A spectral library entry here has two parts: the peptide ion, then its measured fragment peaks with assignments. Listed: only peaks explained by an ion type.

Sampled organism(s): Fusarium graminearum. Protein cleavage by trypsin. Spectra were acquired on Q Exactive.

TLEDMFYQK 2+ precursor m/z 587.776
- 84.0451 47 [imm E-H2O]
- 84.0816 65 [imm K-NH3]
- 86.0973 176 [imm L/I]
- 101.0717 118 [imm Q]
- 102.0556 21 [imm E]
- 104.0537 31 [imm M]
- 120.0813 116 [imm F]
- 129.1028 75 [y1-H2O]
- 130.0868 78 [y1-NH3]
- 136.0760 76 [imm Y]
- 147.1132 101 [y1]
- 187.1446 999 [a2]
- 197.1288 13 [b2-H2O]
- 215.1395 163 [b2]
- 243.1349 14 [internal LE]
- 245.0773 39 [internal ED]
- 247.0748 24 [internal DM]
- 257.1615 52 [y2-H2O]
- 258.1450 88 [y2-NH3]
- 275.1723 76 [y2]
- 279.1169 16 [internal MF]
- 283.1458 17 [internal FY-CO]
- 292.1284 45 [internal YQ]
- 311.1397 21 [internal FY]
- 358.1081 30 [internal EDM-H2O]
- 358.1629 14 [internal LED]
- 376.1184 67 [internal EDM]
- 394.1441 49 [internal DMF]
- 438.2363 127 [y3]
- 459.2122 12 [b4]
- 523.1879 24 [internal EDMF]
- 568.2810 11 [y4-NH3]
- 585.3056 60 [y4]
- 716.3453 72 [y5]
- 831.3716 80 [y6]
- 942.4006 33 [y7-H2O]
- 960.4149 159 [y7]
Est. probability: 99%

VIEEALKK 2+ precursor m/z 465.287
- 72.0817 781 [imm V]
- 84.0454 50 [imm E-H2O]
- 84.0816 210 [imm K-NH3]
- 86.0973 936 [imm L/I]
- 102.0561 34 [imm E]
- 129.1028 478 [y1-H2O]
- 130.0866 84 [y1-NH3]
- 147.1130 93 [y1]
- 185.1654 999 [a2]
- 213.1603 175 [b2]
- 242.1870 64 [internal LK]
- 243.1345 56 [internal IE]
- 275.2082 145 [y2]
- 312.1212 71 [internal EEA-H2O]
- 330.1302 117 [internal EEA]
- 415.7524 105 [y7^2]
- 443.2161 76 [internal IEEA]
- 459.3318 128 [y4]
- 588.3738 115 [y5]
- 699.4050 76 [y6-H2O]
- 717.4161 510 [y6]
- 830.4963 110 [y7]
Est. probability: 99%

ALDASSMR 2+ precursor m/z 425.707
- 86.0973 822 [imm L/I]
- 88.0401 13 [imm D]
- 104.0537 35 [imm M]
- 112.0876 18 [imm R-NH3]
- 157.1341 999 [a2]
- 158.0930 33 [y1-NH3]
- 159.0766 46 [internal AS]
- 175.1194 107 [y1]
- 185.1290 235 [b2]
- 187.0721 26 [internal DA]
- 191.0851 12 [internal SM-CO]
- 201.1240 25 [internal LD-CO]
- 219.0807 10 [internal SM]
- 229.1186 68 [internal LD]
- 256.0937 16 [internal DAS-H2O]
- 274.1033 11 [internal DAS]
- 289.1330 44 [y2-NH3]
- 300.1555 77 [b3]
- 306.1600 16 [y2]
- 361.1357 13 [internal DASS]
- 376.1677 23 [y3-NH3]
- 393.1921 52 [y3]
- 463.2018 16 [y4-NH3]
- 480.2254 162 [y4]
- 533.2542 22 [y5-H2O]
- 534.2398 10 [y5-NH3]
- 551.2627 296 [y5]
- 648.2748 36 [y6-H2O]
- 666.2902 480 [y6]
Est. probability: 99%

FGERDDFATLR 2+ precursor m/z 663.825
- 112.0877 135 [imm R-NH3]
- 120.0816 900 [imm F]
- 158.0927 183 [y1-NH3]
- 175.1193 999 [y1]
- 177.1028 116 [a2]
- 205.0989 130 [b2]
- 215.1398 83 [internal TL]
- 271.1762 224 [y2-NH3]
- 460.2889 87 [y4]
- 497.2607 334 [y8^2]
- 605.2747 158 [b5]
- 607.3598 784 [y5]
- 654.8207 347 [prec-H2O^2]
- 655.3162 561 [prec-NH3^2]
- 703.2658 101 [b6-NH3]
- 720.2967 722 [b6]
- 722.3832 306 [y6]
- 837.4120 314 [y7]
- 867.3659 140 [b7]
- 938.3917 180 [b8]
- 1021.4359 261 [b9-H2O]
- 1039.4446 323 [b9]
- 1162.5417 216 [y10-NH3]
Est. probability: 99%

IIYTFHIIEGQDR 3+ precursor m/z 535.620
- 120.0813 124 [imm F]
- 136.0762 155 [imm Y]
- 158.0928 18 [y1-NH3]
- 175.1195 188 [y1]
- 199.1812 659 [a2]
- 223.1560 148 [internal HI-CO]
- 227.1757 134 [b2]
- 237.1235 95 [internal YT-CO]
- 247.1081 82 [internal YT-H2O]
- 249.1612 51 [internal IY-CO]
- 251.1508 123 [internal HI]
- 257.1408 71 [internal FH-CO]
- 265.1197 60 [internal YT]
- 273.1213 25 [y2-NH3]
- 277.1547 53 [internal IY]
- 285.1354 170 [internal FH]
- 290.1471 20 [y2]
- 360.1933 40 [internal IYT-H2O]
- 364.2352 25 [internal HII]
- 368.1718 36 [internal TFH-H2O]
- 378.2039 31 [internal IYT]
- 386.1833 135 [internal TFH]
- 398.2207 89 [internal FHI]
- 418.2074 16 [y3]
- 458.2003 14 [y4-NH3]
- 475.2283 266 [y4]
- 484.2529 347 [y8^2]
- 499.2695 50 [internal TFHI]
- 549.2471 176 [internal YTFH]
- 557.7864 117 [y9^2]
- 586.2651 17 [y5-H2O]
- 599.3120 24 [y10-H2O^2]
- 604.2706 287 [y5]
- 608.3098 100 [y10^2]
- 680.8444 24 [y11-H2O^2]
- 689.8420 232 [y11^2]
- 700.3297 23 [y6-NH3]
- 717.3548 999 [y6]
- 737.3808 19 [y12-H2O^2]
- 746.3865 61 [y12^2]
- 775.4155 60 [b6]
- 812.4274 14 [y7-H2O]
- 830.4391 826 [y7]
- 967.4970 323 [y8]
- 1114.5723 141 [y9]
Est. probability: 99%

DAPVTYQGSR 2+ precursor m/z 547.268
- 84.0453 31 [imm Q-NH3]
- 88.0399 24 [a1]
- 101.0715 25 [imm Q]
- 112.0882 12 [imm R-NH3]
- 136.0760 29 [imm Y]
- 158.0935 21 [y1-NH3]
- 159.0769 232 [a2]
- 169.1341 650 [internal PV-CO]
- 173.1283 10 [internal VT-CO]
- 175.1195 79 [y1]
- 187.0719 63 [b2]
- 197.1291 258 [internal PV]
- 201.1237 35 [internal VT]
- 237.1230 19 [internal TY-CO]
- 245.1262 12 [y2-NH3]
- 262.1511 18 [y2]
- 265.1193 11 [internal TY]
- 266.1144 27 [b3-H2O]
- 280.1664 31 [internal PVT-H2O]
- 284.1248 74 [b3]
- 292.1297 12 [internal YQ]
- 298.1767 90 [internal PVT]
- 302.1465 10 [y3-NH3]
- 319.1733 71 [y3]
- 396.7020 13 [y7-H2O^2]
- 430.2057 23 [y4-NH3]
- 445.2312 133 [y8-H2O^2]
- 447.2324 118 [y4]
- 454.2372 216 [y8^2]
- 461.2380 10 [internal PVTY]
- 610.2960 224 [y5]
- 693.3303 23 [y6-H2O]
- 694.3231 18 [y6-NH3]
- 711.3442 999 [y6]
- 792.4005 18 [y7-H2O]
- 810.4128 282 [y7]
- 907.4660 202 [y8]
Est. probability: 99%